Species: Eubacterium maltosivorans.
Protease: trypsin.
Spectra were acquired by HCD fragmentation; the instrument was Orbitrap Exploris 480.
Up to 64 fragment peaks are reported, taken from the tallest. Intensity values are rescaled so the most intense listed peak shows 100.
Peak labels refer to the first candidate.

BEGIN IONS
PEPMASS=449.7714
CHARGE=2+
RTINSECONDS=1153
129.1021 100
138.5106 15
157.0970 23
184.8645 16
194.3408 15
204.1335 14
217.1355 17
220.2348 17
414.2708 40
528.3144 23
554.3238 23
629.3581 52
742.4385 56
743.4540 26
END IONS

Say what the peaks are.
ion	m/z
y2 +GK	204.1335
y4 +PL	414.2708
y5 +N	528.3144
y6 +T	629.3581
y7 +L	742.4385
b2 +GV	157.0970
a2	129.1021

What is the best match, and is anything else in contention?
GVLTNPLGK 99%